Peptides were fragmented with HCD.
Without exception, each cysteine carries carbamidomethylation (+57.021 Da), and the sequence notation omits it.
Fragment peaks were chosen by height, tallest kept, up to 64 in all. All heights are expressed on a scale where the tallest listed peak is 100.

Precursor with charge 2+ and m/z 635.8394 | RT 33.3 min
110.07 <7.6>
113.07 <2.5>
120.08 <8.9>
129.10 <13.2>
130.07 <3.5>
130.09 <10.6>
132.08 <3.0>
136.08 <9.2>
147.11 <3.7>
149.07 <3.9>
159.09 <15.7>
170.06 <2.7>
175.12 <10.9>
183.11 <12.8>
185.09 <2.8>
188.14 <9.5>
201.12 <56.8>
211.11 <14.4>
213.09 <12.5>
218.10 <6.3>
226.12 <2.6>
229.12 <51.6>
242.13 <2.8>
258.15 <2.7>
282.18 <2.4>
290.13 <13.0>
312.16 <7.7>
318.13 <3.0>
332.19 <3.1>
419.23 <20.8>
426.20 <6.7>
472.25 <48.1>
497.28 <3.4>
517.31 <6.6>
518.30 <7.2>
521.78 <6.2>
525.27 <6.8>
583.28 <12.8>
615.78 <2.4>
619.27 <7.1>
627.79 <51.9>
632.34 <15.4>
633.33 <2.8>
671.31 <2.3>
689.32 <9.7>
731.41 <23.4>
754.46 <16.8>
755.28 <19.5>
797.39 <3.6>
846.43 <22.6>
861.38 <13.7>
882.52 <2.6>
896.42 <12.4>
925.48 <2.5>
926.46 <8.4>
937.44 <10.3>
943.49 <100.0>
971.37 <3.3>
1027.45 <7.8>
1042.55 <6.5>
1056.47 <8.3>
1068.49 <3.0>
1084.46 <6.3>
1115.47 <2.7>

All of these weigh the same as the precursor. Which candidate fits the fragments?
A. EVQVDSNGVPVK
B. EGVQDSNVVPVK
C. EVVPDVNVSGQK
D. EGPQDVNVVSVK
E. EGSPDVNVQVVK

The answer is C. Matched b and y ions: 4 for A, 1 for B, 12 for C, 1 for D and 1 for E.

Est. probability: 0.99
Matched peaks: 129.10 = y(1)-H2O, 130.09 = y(1)-NH3, 147.11 = y(1), 185.09 = internal PD-CO, 201.12 = a(2), 211.11 = b(2)-H2O, 213.09 = internal PD, 229.12 = b(2), 258.15 = y(2)-NH3, 312.16 = internal VPD, 332.19 = y(3), 419.23 = y(4), 426.20 = internal PDVN, 472.25 = y(9)^2+, 518.30 = y(5), 521.78 = y(10)^2+, 525.27 = internal PDVNV, 632.34 = y(6), 731.41 = y(7), 846.43 = y(8), 925.48 = y(9)-H2O, 926.46 = y(9)-NH3, 943.49 = y(9), 1042.55 = y(10)